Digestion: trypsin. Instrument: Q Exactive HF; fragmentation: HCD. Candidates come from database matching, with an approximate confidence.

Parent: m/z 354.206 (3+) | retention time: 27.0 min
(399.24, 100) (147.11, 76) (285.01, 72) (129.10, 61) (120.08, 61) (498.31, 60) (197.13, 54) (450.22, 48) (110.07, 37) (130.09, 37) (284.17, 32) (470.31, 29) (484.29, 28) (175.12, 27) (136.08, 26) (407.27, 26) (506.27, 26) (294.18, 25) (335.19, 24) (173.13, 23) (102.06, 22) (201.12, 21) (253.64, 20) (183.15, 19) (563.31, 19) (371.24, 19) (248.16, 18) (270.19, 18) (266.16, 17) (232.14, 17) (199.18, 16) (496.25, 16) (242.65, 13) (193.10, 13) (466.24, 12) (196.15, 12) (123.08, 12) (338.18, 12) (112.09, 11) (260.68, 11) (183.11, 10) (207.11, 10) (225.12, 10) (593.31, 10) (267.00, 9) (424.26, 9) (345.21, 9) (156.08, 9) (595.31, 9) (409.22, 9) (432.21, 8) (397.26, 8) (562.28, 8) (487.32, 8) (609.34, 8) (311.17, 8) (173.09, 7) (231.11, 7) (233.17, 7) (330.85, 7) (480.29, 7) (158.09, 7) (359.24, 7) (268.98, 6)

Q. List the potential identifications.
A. RLEVLDSTK (99%)

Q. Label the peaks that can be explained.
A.
| m/z | ion |
|---|---|
| 147.11 | y1+ |
| 248.16 | y2+ |
| 335.19 | y3+ |
| 450.22 | y4+ |
| 563.31 | y5+ |
| 270.19 | b2+ |
| 399.24 | b3+ |
| 498.31 | b4+ |
| 129.10 | y1-H2O+ |
| 130.09 | y1-NH3+ |
| 432.21 | y4-H2O+ |
| 371.24 | a3+ |
| 470.31 | a4+ |
| 102.06 | imm. E |
| 112.09 | imm. R-NH3 |